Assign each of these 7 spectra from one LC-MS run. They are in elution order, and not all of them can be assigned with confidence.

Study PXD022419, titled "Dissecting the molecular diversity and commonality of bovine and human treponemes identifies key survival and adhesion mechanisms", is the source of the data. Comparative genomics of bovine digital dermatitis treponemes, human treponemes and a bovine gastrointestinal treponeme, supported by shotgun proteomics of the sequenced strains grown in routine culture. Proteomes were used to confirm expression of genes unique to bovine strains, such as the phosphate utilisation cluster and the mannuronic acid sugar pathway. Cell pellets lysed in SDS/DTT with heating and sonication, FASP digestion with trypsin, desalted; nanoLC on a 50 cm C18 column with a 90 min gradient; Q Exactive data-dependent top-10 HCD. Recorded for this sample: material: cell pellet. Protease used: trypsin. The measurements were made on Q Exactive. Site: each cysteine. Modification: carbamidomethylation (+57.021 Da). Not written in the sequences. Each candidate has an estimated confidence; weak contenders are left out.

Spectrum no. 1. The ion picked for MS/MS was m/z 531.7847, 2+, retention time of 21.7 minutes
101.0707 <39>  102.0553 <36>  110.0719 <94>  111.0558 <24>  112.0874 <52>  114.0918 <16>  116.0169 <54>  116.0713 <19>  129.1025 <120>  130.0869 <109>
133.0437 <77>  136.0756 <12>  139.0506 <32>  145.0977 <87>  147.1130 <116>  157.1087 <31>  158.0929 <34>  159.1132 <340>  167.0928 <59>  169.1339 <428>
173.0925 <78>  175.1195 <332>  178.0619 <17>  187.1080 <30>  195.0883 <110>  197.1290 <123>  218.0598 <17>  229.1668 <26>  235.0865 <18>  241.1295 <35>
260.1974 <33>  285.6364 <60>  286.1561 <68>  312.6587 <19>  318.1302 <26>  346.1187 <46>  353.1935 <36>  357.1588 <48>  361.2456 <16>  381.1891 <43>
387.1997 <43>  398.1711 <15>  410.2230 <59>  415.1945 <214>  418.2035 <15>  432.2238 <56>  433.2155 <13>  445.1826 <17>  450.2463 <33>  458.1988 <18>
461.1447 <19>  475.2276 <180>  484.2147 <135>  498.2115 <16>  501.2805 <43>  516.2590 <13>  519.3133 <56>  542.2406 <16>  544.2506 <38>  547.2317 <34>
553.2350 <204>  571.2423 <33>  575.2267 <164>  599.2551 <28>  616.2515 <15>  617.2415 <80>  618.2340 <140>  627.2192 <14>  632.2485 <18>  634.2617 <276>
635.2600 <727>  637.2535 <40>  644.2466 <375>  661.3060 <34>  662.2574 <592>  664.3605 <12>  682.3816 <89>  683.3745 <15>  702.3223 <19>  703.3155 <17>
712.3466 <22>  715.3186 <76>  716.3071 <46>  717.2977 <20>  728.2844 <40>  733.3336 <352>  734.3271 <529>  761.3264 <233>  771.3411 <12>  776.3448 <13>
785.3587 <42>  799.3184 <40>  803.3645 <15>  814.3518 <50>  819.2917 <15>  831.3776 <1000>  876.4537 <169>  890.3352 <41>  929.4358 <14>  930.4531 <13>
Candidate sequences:
- SVGHYSATLK: probable
Precursor neutral mass: 1061.555 Da
Labelled peaks:
159.1132	a2
876.4537	y8
129.1025	y1-H2O
147.1130	y1
130.0869	y1-NH3
110.0719	imm. H
682.3816	y6
410.2230	y7(2+)
519.3133	y5
381.1891	b4
785.3587	b8-H2O
544.2506	b5
353.1935	a4
260.1974	y2
187.1080	b2
702.3223	b7
361.2456	y3
803.3645	b8
516.2590	a5
136.0756	imm. Y
Probable second peptide in the scan: REECSVPVCGQDR, 3+, precursor 531.24. Ions: y1 175.1195, b3 415.1945, y3 418.2035, y4 475.2276, b4 575.2267, y5 635.2600, b5 662.2574, y6 734.3271, b6 761.3264, y7 831.3776, y8 930.4531

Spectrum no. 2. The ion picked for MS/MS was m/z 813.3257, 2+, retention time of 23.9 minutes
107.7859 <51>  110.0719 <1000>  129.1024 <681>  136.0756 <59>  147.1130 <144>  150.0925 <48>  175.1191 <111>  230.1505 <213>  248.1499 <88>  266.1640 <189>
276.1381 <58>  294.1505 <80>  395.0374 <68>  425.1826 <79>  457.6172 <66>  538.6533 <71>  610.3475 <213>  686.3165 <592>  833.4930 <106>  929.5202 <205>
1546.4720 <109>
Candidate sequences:
- HKDWECTEDMM(ox)K: likely
- HKDWECTEDM(ox)MK: unlikely
Precursor neutral mass: 1624.637 Da
Labelled peaks for the leading candidate:
110.0719	imm. H
129.1024	y1-H2O
230.1505	y2-CH4SO
266.1640	b2
147.1130	y1
248.1499	b2-H2O
294.1505	y2
425.1826	y3
276.1381	y2-H2O

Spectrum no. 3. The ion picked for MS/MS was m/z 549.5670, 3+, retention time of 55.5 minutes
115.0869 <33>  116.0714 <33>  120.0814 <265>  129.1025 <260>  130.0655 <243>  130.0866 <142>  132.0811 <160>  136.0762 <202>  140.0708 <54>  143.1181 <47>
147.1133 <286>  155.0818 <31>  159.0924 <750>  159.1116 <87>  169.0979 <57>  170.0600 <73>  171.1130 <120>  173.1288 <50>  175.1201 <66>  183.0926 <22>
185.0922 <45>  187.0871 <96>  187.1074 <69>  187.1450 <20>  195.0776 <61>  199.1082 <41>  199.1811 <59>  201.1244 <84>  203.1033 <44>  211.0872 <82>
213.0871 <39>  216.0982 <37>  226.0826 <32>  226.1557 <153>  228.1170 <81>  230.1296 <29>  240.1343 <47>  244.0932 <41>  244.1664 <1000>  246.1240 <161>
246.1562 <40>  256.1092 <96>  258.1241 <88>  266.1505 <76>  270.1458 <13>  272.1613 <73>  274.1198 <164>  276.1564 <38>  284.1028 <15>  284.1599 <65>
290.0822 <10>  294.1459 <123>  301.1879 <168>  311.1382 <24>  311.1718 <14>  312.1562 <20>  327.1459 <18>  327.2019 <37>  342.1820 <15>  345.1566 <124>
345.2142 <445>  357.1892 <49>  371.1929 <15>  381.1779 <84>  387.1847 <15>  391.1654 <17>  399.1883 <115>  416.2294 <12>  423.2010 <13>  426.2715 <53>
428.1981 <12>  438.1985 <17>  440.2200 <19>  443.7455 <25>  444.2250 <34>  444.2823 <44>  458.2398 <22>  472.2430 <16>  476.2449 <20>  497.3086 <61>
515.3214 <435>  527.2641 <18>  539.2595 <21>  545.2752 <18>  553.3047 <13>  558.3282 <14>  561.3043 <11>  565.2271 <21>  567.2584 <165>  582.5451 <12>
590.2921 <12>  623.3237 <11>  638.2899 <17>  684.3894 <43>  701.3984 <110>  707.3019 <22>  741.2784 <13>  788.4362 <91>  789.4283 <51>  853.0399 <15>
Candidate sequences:
- QDFYEAWAACEEK: confident
Precursor neutral mass: 1645.679 Da
Labelled peaks:
159.0924	imm. W
147.1133	y1
120.0814	imm. F
129.1025	y1-H2O
136.0762	imm. Y
130.0866	y1-NH3
203.1033	y3(2+)
244.0932	b2
276.1564	y2
216.0982	a2
226.0826	b2-H2O
707.3019	y6
565.2271	y4
391.1654	b3
387.1847	y3-H2O

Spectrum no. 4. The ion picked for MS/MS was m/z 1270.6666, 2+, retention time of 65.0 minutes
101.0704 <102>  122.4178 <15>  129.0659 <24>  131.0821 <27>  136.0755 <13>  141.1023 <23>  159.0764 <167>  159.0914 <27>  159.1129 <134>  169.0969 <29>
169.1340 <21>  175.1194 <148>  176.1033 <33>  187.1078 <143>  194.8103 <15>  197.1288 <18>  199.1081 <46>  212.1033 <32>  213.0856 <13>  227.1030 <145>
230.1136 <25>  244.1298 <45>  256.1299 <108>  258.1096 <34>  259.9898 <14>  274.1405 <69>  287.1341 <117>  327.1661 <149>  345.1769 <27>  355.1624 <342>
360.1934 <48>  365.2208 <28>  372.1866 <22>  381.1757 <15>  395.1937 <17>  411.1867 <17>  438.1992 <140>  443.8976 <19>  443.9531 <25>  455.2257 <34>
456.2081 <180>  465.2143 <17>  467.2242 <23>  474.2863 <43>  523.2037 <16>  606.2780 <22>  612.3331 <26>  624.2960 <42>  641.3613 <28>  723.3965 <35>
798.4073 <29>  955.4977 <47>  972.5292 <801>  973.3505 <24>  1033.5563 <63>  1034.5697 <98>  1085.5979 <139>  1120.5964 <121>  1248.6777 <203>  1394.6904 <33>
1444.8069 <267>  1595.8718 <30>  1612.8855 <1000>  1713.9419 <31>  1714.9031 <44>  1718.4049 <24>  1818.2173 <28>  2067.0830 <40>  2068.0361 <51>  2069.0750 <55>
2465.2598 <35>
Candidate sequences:
- SVSAQPEQTPAPVYLPGTSGVLWR: probable
Precursor neutral mass: 2539.319 Da
Labelled peaks:
1612.8855	y15
972.5292	y9
355.1624	internal QPE
1444.8069	y13
1248.6777	y11
456.2081	b5-NH3
159.0764	internal SA
327.1661	b4-H2O
175.1194	y1
227.1030	internal PE
187.1078	b2
1085.5979	y10
159.1129	a2
287.1341	internal SAQ
256.1299	b3-H2O
101.0704	imm. Q
274.1405	b3
360.1934	internal PVY
955.4977	y9-NH3
199.1081	internal TP
244.1298	internal SGV
474.2863	y3
624.2960	internal PEQTPA
258.1096	internal EQ
455.2257	b5-H2O
212.1033	internal QT-H2O
1713.9419	y16
1595.8718	y15-NH3
169.0969	b2-H2O
365.2208	internal PAPV
131.0821	internal SA-CO
345.1769	b4
159.0914	imm. W
230.1136	internal QT
169.1340	internal PV-CO
197.1288	internal PV
136.0755	imm. Y

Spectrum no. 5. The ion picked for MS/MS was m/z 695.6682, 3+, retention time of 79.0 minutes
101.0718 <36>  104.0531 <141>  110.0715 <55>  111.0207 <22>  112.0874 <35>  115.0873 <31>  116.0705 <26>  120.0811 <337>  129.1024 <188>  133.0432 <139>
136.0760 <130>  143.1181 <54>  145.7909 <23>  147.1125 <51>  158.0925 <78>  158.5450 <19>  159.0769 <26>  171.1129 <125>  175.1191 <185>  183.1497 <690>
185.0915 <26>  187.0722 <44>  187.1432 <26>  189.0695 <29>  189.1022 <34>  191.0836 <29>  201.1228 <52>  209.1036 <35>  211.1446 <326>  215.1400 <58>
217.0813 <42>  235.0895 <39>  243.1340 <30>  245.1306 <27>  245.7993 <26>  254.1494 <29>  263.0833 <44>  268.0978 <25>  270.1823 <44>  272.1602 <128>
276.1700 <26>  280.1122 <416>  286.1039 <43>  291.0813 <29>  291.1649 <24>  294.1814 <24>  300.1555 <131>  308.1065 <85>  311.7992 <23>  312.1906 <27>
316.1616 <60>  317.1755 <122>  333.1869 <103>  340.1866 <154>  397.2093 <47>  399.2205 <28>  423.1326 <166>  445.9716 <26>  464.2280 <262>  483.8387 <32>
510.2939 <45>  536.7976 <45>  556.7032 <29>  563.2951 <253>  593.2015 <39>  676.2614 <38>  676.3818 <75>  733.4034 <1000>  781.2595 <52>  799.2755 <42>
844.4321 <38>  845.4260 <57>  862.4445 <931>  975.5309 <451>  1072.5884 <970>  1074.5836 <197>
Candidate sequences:
- CFDTSMGLTPLEGLVMGTR: confident
Precursor neutral mass: 2083.983 Da
Labelled peaks:
733.4034	y7
1072.5884	y10
862.4445	y8
183.1497	internal PL-CO
975.5309	y9
280.1122	a2
120.0811	imm. F
211.1446	internal PL
464.2280	y4
563.2951	y5
175.1191	y1
423.1326	b3
340.1866	internal PLE
104.0531	imm. M
133.0432	a1
300.1555	internal LEG
272.1602	internal GLT
171.1129	internal GL
333.1869	y3
308.1065	b2
158.0925	y1-NH3
676.3818	y6
316.1616	y3-NH3
215.1400	internal LT
845.4260	y8-NH3
143.1181	internal GL-CO
781.2595	b7-H2O
397.2093	internal PLEG
510.2939	internal PLEGL
536.7976	y10(2+)
187.0722	internal EG
270.1823	internal GLV
217.0813	internal DT
799.2755	b7
593.2015	b5-H2O
844.4321	y8-H2O
112.0874	imm. R-NH3
243.1340	internal LE
189.0695	internal MG
254.1494	internal GLT-H2O
312.1906	internal LTP
276.1700	y2
187.1432	internal LT-CO
159.0769	internal GT
294.1814	internal LTP-H2O

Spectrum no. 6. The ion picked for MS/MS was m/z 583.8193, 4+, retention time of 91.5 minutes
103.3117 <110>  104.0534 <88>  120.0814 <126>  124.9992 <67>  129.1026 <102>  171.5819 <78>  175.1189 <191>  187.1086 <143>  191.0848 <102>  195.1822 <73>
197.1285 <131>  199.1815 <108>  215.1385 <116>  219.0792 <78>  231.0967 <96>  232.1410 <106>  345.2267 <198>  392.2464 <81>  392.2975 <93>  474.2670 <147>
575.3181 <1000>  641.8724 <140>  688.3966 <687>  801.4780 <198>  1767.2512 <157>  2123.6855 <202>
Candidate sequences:
- VSMDTDKIAENITILLTEIGR: probable
Precursor neutral mass: 2331.248 Da
Labelled peaks:
575.3181	y5
688.3966	y6
345.2267	y3
801.4780	y7
175.1189	y1
474.2670	y4
187.1086	b2
197.1285	internal IT-H2O
215.1385	internal IT
232.1410	y2
191.0848	internal SM-CO
231.0967	internal TE
104.0534	imm. M
392.2464	y7-H2O(2+)
219.0792	internal SM

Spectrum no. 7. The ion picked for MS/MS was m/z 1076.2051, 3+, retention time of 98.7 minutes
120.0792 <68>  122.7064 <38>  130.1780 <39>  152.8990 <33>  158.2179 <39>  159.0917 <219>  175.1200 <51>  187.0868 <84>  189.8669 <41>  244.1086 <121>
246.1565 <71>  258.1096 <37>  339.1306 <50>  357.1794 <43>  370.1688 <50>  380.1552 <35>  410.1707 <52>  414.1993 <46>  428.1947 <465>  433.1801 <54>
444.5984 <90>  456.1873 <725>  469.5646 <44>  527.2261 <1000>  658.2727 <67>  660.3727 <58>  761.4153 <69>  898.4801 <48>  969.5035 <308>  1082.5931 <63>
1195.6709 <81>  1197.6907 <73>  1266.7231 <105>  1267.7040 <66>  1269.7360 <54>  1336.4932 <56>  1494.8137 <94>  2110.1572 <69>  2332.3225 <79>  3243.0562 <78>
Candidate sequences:
- (pyro)-QTGWAMLASNSVQEVM(ox)DLAIIAHTATLEAR: probable
Precursor neutral mass: 3225.593 Da
Labelled peaks:
527.2261	b5
456.1873	b4
428.1947	a4
969.5035	y9
159.0917	imm. W
244.1086	internal GW
1266.7231	y12
1494.8137	y14
1195.6709	y11
246.1565	y2
761.4153	y7
658.2727	b6
1082.5931	y10
660.3727	y6
175.1200	y1
898.4801	y8
357.1794	internal VQE
258.1096	internal QE